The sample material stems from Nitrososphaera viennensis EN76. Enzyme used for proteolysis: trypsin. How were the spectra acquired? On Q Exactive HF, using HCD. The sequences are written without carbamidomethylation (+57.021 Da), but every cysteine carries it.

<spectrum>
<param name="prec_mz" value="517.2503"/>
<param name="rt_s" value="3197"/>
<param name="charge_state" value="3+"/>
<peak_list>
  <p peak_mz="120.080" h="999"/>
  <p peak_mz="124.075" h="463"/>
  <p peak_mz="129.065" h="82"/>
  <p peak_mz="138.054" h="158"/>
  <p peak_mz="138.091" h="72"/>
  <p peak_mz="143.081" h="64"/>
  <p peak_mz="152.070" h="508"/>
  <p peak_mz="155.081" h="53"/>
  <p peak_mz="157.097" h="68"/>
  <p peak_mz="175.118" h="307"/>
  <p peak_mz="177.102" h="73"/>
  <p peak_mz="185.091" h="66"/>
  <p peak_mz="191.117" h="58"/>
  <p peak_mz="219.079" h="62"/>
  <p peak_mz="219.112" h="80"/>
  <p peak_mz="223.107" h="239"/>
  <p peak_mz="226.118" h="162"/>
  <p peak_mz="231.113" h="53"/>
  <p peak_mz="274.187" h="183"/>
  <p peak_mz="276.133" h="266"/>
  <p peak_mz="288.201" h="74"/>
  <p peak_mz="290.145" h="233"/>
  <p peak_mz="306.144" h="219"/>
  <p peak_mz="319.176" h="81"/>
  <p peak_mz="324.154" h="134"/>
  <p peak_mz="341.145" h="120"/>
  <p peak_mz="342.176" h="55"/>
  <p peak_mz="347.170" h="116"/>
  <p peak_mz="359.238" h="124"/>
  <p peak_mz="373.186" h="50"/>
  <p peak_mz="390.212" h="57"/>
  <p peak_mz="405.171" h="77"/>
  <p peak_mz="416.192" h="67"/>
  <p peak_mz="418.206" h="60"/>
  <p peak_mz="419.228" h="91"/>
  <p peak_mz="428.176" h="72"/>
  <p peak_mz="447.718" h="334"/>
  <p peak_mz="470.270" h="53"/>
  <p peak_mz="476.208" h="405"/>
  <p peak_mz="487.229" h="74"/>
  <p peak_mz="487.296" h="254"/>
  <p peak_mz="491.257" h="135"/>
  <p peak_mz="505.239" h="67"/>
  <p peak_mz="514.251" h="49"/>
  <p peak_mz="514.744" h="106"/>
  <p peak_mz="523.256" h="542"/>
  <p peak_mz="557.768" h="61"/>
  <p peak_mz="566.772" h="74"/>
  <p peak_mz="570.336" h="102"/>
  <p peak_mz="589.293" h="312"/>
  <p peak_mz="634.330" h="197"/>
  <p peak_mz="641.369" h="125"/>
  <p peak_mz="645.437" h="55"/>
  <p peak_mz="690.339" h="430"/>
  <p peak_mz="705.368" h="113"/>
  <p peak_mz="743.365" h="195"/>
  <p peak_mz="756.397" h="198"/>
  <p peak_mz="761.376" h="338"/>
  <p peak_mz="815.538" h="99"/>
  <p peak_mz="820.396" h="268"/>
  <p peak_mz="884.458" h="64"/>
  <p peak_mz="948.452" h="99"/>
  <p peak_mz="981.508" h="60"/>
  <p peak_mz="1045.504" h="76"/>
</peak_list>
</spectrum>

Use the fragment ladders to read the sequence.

With m/z 517.2503 and charge 3+, the precursor has a neutral mass of 1548.729 Da.

The y ladder begins at 19.018 (water plus a proton) and is read from the C-terminus:
y1 175.118: +156.100 = R
y2 288.201: +113.083 = L/I
y3 359.238: +71.037 = A
y4 487.296: +128.058 = Q
y5 634.330: +147.034 = M(+15.99)
y6 705.368: +71.038 = A
y7 820.396: +115.028 = D
y8 948.452: +128.056 = Q
y9 1045.504: +97.052 = P
Intact peptide (MH+) less the final y ion: 504.23 = residues not identified by this step

The b ladder begins at 1.007 (a proton) and is read from the N-terminus:
b 129.065: +128.058 = a gap, perhaps Q, or A + G
b 276.133: +147.068 = F
b 347.170: +71.037 = A
b 418.206: +71.036 = A
b 505.239: +87.033 = S

The steps fix [128.058 Da]FAASPQDAM[Oxidation]QALR, where a mass stands for residues that they leave open. Read L as L or I.

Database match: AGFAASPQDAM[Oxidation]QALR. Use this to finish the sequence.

128.058: AG, 128.059 by calculation
Peptide mass: 1548.735 Da (calculated).

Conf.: very high
Matched peaks: 120.080 immonium F; 129.065 b2; 175.118 y1; 276.133 b3; 288.201 y2; 319.176 a4; 341.145 int(PQD); 347.170 b4; 359.238 y3; 390.212 a5; 418.206 b5; 428.176 int(SPQD); 470.270 y4-NH3; 487.229 b6-H2O; 487.296 y4; 491.257 y9-CH4SO++; 505.239 b6; 514.251 y9-H2O++; 514.744 y9-NH3++; 523.256 y9++; 557.768 y10-H2O++; 566.772 y10++; 570.336 y5-CH4SO; 634.330 y5; 641.369 y6-CH4SO; 705.368 y6; 756.397 y7-CH4SO; 820.396 y7; 884.458 y8-CH4SO; 948.452 y8; 981.508 y9-CH4SO; 1045.504 y9